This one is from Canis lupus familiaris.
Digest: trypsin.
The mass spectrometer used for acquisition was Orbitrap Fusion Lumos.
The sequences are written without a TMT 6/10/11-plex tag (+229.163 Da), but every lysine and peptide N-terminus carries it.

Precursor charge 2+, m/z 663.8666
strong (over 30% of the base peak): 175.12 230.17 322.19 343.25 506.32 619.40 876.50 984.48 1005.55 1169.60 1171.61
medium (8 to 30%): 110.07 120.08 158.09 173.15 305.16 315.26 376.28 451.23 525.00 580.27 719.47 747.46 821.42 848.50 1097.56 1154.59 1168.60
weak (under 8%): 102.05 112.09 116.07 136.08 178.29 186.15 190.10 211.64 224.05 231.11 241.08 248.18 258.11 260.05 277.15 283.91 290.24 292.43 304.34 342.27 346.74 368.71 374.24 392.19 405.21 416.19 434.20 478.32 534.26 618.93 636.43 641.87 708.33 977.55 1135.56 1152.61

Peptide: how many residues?
Residue count: 8.

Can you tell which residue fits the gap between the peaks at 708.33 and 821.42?
Observed difference: 113.09. Matching residue: leucine or isoleucine (L/I). Residue mass: 113.08.

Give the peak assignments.
ion	m/z
y1 +R	175.12
y2 +F	322.19
y3 +E	451.23
y4 +E	580.27
y5 +Q	708.33
y6 +L	821.42
y7 +Y	984.48
b1 +I	343.25
b2 +Y	506.32
b3 +L	619.40
b4 +Q	747.46
b5 +E	876.50
b6 +E	1005.55
b7 +F	1152.61
y1-NH3	158.09
y2-NH3	305.16
y3-NH3	434.20
a1	315.26
a2	478.32
a4	719.47
a5	848.50
a6	977.55
int. QE	258.11
int. YL	277.15
int. YLQ	405.21
int. YLQE	534.26
immonium E	102.05
immonium R-NH3	112.09
immonium F	120.08
immonium Y	136.08
tag ion	230.17

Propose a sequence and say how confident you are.
IYLQEEFR
Confidence in the match: 99%

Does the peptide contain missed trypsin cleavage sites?
There are none.

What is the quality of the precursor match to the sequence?
Error +0.3 ppm vs. calculated m/z 663.8664.

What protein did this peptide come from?
Pyridine nucleotide-disulfide oxidoreductase domain-containing protein 1 (PYROXD1, A0A8C0PJL3), residues 266 to 273.